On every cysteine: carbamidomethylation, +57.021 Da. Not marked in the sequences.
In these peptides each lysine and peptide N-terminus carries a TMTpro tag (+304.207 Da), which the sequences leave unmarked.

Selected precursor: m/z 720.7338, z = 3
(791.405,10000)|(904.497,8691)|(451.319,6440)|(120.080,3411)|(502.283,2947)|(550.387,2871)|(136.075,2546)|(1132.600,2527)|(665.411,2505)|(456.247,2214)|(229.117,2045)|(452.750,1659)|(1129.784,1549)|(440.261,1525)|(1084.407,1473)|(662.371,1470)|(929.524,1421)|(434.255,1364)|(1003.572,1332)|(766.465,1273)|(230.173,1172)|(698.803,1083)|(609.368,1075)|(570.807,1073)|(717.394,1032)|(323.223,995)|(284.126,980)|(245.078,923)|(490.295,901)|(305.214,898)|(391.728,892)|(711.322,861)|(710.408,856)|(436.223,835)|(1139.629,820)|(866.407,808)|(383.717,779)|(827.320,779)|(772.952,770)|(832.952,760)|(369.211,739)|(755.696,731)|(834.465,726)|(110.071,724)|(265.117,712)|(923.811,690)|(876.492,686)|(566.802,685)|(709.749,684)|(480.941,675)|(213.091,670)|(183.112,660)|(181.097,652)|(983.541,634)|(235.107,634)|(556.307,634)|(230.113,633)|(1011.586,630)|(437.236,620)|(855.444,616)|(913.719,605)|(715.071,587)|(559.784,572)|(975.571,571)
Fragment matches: 136.075 = Imm-Y; 229.117 = int(ID); 245.078 = int(DE); 265.117 = int(YT); 305.214 = tag ion; 434.255 = b1; 451.319 = y1; 550.387 = y2; 570.807 = y7-NH3(2+); 662.371 = b3; 665.411 = y3; 715.071 = prec-NH3(3+); 766.465 = y4; 791.405 = b4; 876.492 = a5; 904.497 = b5; 929.524 = y5; 975.571 = a6; 1003.572 = b6; 1011.586 = y6-NH3; 1132.600 = b7; 1139.629 = y7-H2O
Peptide call: EIDELVEVYTDVK
Confidence: confident
Formula: C85[13C]14H160N16[15N]4O32
Calculated monoisotopic mass: 2159.1859 Da
Error: -2.9 ppm
Share of listed intensity explained: 55%
Cleavages seen: 11 of 12
From protein: Deoxyribonuclease gamma (DNASE1L3, Q13609)
Protein's organism: Homo sapiens
Precursor neutral mass: 2159.180 Da

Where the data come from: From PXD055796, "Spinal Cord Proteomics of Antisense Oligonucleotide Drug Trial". Source species: Homo sapiens. Sample conditions: run type: fraction series; material: spinal cord tissue; extract: high-pH reversed-phase peptide fraction; fraction: 56. The sample was digested using trypsin. Spectra were recorded on Orbitrap Astral using HCD fragmentation.